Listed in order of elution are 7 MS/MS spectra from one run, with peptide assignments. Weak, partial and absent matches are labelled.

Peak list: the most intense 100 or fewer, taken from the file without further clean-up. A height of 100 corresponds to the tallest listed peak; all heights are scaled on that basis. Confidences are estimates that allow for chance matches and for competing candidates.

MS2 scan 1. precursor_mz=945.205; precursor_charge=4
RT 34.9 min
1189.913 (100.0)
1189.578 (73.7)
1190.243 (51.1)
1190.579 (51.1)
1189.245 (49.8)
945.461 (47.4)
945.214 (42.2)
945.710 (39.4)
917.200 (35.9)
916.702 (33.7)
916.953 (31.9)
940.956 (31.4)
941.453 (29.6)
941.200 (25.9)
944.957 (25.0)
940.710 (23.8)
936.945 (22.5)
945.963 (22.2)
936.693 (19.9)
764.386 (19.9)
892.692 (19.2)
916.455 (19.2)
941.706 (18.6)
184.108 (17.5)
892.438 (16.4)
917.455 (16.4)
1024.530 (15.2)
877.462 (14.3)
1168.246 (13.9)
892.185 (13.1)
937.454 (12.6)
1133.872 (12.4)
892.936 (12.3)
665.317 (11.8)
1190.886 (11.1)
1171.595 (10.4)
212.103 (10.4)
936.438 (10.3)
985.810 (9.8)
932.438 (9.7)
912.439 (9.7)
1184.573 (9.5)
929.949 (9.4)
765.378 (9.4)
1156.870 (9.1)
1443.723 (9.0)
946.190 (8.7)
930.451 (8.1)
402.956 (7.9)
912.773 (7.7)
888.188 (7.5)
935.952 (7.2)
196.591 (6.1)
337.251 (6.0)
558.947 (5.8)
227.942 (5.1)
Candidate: NPPAGSYHLGTIAM[+15.9949]ANTGKPHSN[+0.9840]GSQFFIVSGTSGEK via the M+1 peak [45%] or NPPAGSYHLGTIAM[+15.9949]AN[+0.9840]TGKPHSNGSQFFIVSGTSGEK via the M+1 peak [10%]
Identified fragments (first sequence): [(1189.913, "y(35)+++ 13C2"), (1189.578, "y(35)+++ 13C"), (1190.243, "y(35)+++ 13C3"), (1189.245, "y(35)+++"), (945.461, "p++++ 13C2"), (945.214, "p++++ 13C"), (945.710, "p++++ 13C3"), (940.956, "b(19)-NH3++"), (941.453, "b(19)-NH3++ 13C"), (944.957, "p++++"), (940.710, "p-NH3++++"), (764.386, "y(8)"), (892.692, "y(35)++++ 13C2"), (184.108, "a(2)"), (892.438, "y(35)++++ 13C"), (1024.530, "y(10)"), (877.462, "y(9)"), (892.185, "y(35)++++"), (892.936, "y(35)++++ 13C3"), (665.317, "y(7)"), (1171.595, "y(11)"), (212.103, "b(2)"), (1156.870, "y(34)+++"), (1443.723, "y(14)")]

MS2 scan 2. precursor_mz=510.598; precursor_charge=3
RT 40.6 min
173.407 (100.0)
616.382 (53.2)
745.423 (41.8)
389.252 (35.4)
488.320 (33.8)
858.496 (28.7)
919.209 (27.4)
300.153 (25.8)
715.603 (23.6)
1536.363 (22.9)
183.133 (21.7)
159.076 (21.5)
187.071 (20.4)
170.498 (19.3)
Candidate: DAIADN[+0.9840]ALQ[+0.9840]QVLTR [90%]
Explained intensity: 55%
Backbone bonds with an ion: 7 of 13
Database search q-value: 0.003
Protein's organism: Ferrimicrobium acidiphilum
Identified fragments: [(616.382, "y(5)"), (745.423, "y(6)"), (389.252, "y(3)"), (488.320, "y(4)"), (858.496, "y(7)"), (300.153, "b(3)"), (159.076, "a(2)"), (187.071, "b(2)")]

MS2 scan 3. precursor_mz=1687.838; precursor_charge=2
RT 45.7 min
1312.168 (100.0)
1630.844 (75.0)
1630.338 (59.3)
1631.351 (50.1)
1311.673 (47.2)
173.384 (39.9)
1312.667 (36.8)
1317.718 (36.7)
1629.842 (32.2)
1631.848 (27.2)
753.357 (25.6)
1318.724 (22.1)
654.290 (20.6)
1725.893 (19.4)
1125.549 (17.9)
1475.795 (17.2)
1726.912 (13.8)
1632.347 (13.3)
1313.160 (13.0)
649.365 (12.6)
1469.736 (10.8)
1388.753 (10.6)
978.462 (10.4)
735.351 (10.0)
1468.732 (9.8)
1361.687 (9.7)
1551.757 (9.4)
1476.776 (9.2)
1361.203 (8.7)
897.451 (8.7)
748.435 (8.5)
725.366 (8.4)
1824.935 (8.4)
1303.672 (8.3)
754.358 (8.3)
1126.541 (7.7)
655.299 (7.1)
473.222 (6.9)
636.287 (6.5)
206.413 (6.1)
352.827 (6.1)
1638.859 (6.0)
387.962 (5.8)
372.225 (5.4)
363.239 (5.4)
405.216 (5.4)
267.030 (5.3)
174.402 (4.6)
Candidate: SAW[+3.9949]AAYVPGAFPDNVVSYSAPNASTVVFQLNK [35%]
Identified fragments: [(1312.168, "y(25)++ 13C"), (1311.673, "y(25)++"), (1312.667, "y(25)++ 13C2"), (1317.718, "y(12)"), (753.357, "b(7)"), (1318.724, "y(12) 13C"), (654.290, "b(6)"), (1725.893, "y(16)"), (1125.549, "b(11)"), (1475.795, "y(14)"), (1313.160, "y(25)++ 13C3"), (649.365, "y(5)"), (1469.736, "y(28)-NH3++"), (1388.753, "y(13)"), (978.462, "b(10)"), (735.351, "b(7)-H2O"), (1361.203, "y(26)++"), (748.435, "y(6)"), (725.366, "a(7)"), (1824.935, "y(17)"), (754.358, "b(7) 13C"), (655.299, "b(6) 13C"), (473.222, "b(5)-H2O"), (636.287, "b(6)-H2O"), (1638.859, "y(15)"), (405.216, "int(AAYV)")]

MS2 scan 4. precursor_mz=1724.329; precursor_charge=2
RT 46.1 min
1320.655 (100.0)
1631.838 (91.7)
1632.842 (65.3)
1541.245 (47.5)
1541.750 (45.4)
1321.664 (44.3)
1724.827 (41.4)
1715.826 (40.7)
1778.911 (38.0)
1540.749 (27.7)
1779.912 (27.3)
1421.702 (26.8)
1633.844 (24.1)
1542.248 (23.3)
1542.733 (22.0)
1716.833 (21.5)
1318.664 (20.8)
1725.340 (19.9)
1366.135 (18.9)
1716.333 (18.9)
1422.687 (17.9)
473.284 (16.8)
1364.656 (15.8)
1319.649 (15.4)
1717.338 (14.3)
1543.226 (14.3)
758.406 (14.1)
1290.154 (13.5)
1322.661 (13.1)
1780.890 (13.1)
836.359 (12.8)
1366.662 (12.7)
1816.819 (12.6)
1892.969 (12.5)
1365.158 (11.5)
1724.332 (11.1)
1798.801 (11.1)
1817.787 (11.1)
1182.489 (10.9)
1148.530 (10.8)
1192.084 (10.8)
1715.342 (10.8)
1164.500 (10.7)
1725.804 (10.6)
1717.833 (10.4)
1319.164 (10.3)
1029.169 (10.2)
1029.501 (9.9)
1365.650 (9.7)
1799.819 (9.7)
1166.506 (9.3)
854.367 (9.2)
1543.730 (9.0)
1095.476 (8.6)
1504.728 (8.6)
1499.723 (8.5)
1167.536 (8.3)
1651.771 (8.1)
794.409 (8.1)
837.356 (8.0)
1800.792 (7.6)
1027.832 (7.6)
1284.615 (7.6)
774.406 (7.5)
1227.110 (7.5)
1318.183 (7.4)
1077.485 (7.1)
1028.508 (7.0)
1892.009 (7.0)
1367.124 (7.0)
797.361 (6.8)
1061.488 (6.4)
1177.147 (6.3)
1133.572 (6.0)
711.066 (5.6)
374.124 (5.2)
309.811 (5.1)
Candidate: GGTAYFAEGP[+15.9949]GASPNYIFPLTPSTNFSVDNLAR [40%]
Identified fragments: [(1320.655, "y(12)"), (1631.838, "y(15)"), (1632.842, "y(15) 13C"), (1321.664, "y(12) 13C"), (1724.827, "p++ 13C"), (1715.826, "p-NH3++"), (1778.911, "y(16)"), (1779.912, "y(16) 13C"), (1421.702, "y(13)"), (1633.844, "y(15) 13C2"), (1716.833, "p-NH3++ 13C2"), (1725.340, "p++ 13C2"), (1716.333, "p-NH3++ 13C"), (473.284, "y(4)"), (1717.338, "p-NH3++ 13C3"), (1322.661, "y(12) 13C2"), (836.359, "b(9)-H2O"), (1816.819, "b(18)"), (1724.332, "p++"), (1798.801, "b(18)-H2O"), (1715.342, "p-H2O++"), (1164.500, "b(13)-H2O"), (1799.819, "b(18)-H2O 13C"), (854.367, "b(9)"), (1095.476, "b(12)"), (1499.723, "y(28)++"), (837.356, "b(9)-H2O 13C"), (774.406, "y(7)"), (1892.009, "y(17)"), (1133.572, "y(20)++")]

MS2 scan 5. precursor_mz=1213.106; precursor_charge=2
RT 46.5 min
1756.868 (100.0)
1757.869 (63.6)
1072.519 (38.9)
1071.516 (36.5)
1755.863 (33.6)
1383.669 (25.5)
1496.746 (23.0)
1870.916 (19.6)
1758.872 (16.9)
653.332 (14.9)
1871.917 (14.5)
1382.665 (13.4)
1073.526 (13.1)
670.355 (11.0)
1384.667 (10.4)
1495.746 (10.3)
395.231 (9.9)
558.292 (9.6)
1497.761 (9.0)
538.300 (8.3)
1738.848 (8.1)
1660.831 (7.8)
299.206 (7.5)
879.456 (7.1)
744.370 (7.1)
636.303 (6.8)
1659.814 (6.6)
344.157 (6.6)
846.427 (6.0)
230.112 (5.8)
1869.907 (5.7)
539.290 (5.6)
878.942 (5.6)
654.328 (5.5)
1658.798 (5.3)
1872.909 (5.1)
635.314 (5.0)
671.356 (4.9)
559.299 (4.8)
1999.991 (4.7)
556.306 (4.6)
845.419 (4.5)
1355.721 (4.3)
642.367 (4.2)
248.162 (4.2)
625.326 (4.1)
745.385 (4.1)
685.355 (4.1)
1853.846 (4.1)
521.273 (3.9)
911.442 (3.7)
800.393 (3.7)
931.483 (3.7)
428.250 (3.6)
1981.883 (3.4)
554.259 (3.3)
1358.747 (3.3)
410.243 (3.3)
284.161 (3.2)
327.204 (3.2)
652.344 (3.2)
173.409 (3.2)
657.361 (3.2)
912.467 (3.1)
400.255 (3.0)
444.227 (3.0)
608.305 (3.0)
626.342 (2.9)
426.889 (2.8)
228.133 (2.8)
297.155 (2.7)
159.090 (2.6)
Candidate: LGGVTQNPYLN[-17.0265]LTPETWYFTK [70%]
Identified fragments: [(1072.519, "y(8) 13C"), (1071.516, "y(8)"), (1755.863, "y(14)"), (653.332, "b(7)-NH3"), (1382.665, "y(11)"), (1073.526, "y(8) 13C2"), (670.355, "b(7)"), (1495.746, "y(12)"), (395.231, "y(3)"), (558.292, "y(4)"), (538.300, "b(6)-H2O"), (1738.848, "y(14)-NH3"), (299.206, "a(4)"), (744.370, "y(5)"), (1659.814, "y(13) 13C"), (344.157, "int(TQN)"), (1869.907, "y(15)"), (539.290, "b(6)-NH3"), (1658.798, "y(13)"), (671.356, "b(7) 13C"), (559.299, "y(4) 13C"), (556.306, "b(6)"), (845.419, "y(6)"), (248.162, "y(2)"), (685.355, "int(PYLN[-17.0265]LT)"), (428.250, "b(5)"), (410.243, "b(5)-H2O"), (327.204, "b(4)"), (652.344, "b(7)-H2O"), (912.467, "b(9)-H2O"), (400.255, "a(5)"), (228.133, "b(3)"), (159.090, "imm W")]

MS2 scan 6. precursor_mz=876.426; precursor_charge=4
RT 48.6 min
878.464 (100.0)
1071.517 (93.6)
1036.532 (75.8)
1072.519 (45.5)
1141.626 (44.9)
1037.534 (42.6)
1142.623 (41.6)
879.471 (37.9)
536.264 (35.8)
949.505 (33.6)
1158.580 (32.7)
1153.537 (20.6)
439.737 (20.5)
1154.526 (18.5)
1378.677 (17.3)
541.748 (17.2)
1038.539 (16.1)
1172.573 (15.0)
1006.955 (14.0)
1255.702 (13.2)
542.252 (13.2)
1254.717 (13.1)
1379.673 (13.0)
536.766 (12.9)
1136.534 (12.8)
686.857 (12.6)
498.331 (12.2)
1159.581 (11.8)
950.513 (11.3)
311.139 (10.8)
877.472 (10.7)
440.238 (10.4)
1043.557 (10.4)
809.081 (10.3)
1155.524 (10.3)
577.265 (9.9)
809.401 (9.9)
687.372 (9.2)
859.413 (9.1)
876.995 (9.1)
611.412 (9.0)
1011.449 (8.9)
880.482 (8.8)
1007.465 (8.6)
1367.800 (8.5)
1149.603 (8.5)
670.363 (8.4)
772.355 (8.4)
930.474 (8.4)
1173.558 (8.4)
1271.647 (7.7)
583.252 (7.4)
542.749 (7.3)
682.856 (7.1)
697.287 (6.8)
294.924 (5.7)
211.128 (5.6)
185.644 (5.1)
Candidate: YFSNANSLNAALQSGQVN[+0.9840]MIDNLSAPSDATLFK [60%] or YFSNANSLNAALQSGQ[+0.9840]VNMIDNLSAPSDATLFK [15%] or YFSNANSLNAALQ[+0.9840]SGQVNMIDNLSAPSDATLFK [10%]
Protein's organism: Ferrimicrobium acidiphilum
Identified fragments (first sequence): [(878.464, "y(8)"), (1036.532, "y(10)"), (1037.534, "y(10) 13C"), (879.471, "y(8) 13C"), (949.505, "y(9)"), (1153.537, "b(11)"), (439.737, "y(8)++"), (1378.677, "y(13)"), (1038.539, "y(10) 13C2"), (1379.673, "y(13) 13C"), (950.513, "y(9) 13C"), (311.139, "b(2)"), (440.238, "y(8)++ 13C"), (1011.449, "b(9)"), (1149.603, "y(11)"), (583.252, "b(5)"), (697.287, "b(6)")]

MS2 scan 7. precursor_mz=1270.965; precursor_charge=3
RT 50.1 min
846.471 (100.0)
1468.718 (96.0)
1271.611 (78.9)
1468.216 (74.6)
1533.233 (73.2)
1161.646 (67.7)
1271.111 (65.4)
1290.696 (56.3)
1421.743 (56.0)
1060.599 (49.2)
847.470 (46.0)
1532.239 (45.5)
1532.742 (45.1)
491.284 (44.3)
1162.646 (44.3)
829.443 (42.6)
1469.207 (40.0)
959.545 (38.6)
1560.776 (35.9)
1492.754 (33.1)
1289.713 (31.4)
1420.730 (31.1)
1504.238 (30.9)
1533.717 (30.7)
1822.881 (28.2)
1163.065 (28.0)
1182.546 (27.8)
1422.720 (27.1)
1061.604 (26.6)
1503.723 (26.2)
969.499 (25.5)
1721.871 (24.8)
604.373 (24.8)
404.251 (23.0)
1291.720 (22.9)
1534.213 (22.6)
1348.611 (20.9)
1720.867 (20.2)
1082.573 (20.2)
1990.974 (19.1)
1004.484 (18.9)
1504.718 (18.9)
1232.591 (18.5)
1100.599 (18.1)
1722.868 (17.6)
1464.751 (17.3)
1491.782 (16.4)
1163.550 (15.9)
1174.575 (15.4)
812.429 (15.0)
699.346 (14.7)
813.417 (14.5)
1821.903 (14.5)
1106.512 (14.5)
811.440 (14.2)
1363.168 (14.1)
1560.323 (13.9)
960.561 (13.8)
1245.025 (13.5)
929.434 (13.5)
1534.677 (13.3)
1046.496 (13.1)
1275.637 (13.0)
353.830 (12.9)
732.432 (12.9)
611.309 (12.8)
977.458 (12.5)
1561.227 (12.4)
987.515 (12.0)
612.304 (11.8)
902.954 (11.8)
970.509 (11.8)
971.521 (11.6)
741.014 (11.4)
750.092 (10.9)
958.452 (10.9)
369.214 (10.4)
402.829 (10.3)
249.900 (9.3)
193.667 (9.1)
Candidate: SLSVNTNISAIEAYNNLNATNNAMQ[+0.9840]TTINQLSSGLK [60%] or SLSVNTNISAIEAYNNLNATN[+0.9840]NAMQTTINQLSSGLK [15%] or SLSVNTNISAIEAYNNLNATNN[+0.9840]AMQTTINQLSSGLK [10%]
Protein's organism: Ferrimicrobium acidiphilum
Identified fragments (first sequence): [(846.471, "y(8)"), (1161.646, "y(11)"), (1290.696, "y(12)"), (1421.743, "y(13)"), (1060.599, "y(10)"), (847.470, "y(8) 13C"), (491.284, "y(5)"), (1162.646, "y(11) 13C"), (829.443, "b(8)"), (959.545, "y(9)"), (1560.776, "b(15)-NH3"), (1492.754, "y(14)"), (1061.604, "y(10) 13C"), (969.499, "b(10)-H2O"), (1721.871, "y(16) 13C"), (604.373, "y(6)"), (404.251, "y(4)"), (1720.867, "y(16)"), (1082.573, "b(11)-H2O"), (1100.599, "b(11)"), (1722.868, "y(16) 13C2"), (1174.575, "y(22)++"), (812.429, "b(8)-NH3"), (699.346, "b(7)-NH3"), (1821.903, "y(17)"), (811.440, "b(8)-H2O"), (732.432, "y(7)"), (987.515, "b(10)"), (902.954, "y(17)-NH3++"), (970.509, "b(10)-H2O 13C"), (369.214, "b(4)-H2O")]

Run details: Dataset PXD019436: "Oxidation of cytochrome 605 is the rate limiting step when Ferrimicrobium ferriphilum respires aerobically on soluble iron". Species sampled: Ferrimicrobium acidiphilum DSM 19497. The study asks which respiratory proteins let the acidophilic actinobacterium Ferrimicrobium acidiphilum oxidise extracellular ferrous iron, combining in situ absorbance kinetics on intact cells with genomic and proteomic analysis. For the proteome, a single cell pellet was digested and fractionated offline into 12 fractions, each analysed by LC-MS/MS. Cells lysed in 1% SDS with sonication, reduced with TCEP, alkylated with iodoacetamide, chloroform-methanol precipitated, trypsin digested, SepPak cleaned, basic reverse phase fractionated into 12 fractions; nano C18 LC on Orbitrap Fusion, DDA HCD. Sample conditions: strain: DSM 19497; material: cells. enzyme=trypsin. Setup: Orbitrap Fusion, HCD.